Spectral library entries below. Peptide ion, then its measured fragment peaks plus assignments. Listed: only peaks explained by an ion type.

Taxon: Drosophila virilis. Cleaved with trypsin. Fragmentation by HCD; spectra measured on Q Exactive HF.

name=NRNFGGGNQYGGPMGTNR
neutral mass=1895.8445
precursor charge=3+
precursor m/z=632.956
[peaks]
136.076 | 29 = immonium Y
155.081 | 2 = GP internal
172.072 | 3 = GN internal
175.119 | 3 = y1
254.125 | 3 = b2-17
271.151 | 4 = b2
338.167 | 15 = y6^2
385.193 | 2 = b3
386.675 | 2 = y8-17^2
390.210 | 2 = y3
400.678 | 3 = b8-17^2
409.190 | 9 = b8^2
447.233 | 23 = y4
464.212 | 2 = b9-18^2
464.706 | 3 = b9-17^2
473.217 | 16 = b9^2
532.256 | 10 = b4
554.758 | 3 = b10^2
578.271 | 13 = y5
589.284 | 14 = b5
646.306 | 11 = b6
675.329 | 23 = y6
703.328 | 15 = b7
732.346 | 24 = y7
772.339 | 2 = y8-17
789.368 | 100 = y8
817.369 | 18 = b8
928.400 | 4 = b9-17
945.424 | 31 = b9
952.431 | 28 = y9
1063.473 | 4 = y10-17
1080.492 | 4 = y10
Estimated probability: 99%

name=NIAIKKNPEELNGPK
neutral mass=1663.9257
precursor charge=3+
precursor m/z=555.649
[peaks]
129.102 | 76 = y1-18
200.139 | 100 = a2
228.133 | 12 = b2
271.177 | 6 = a3
442.231 | 9 = y8^2
627.345 | 13 = y11^2
657.358 | 12 = y6
719.411 | 42 = y13^2
786.400 | 9 = y7
883.454 | 51 = y8
997.493 | 35 = y9
1125.591 | 13 = y10
Estimated probability: 99%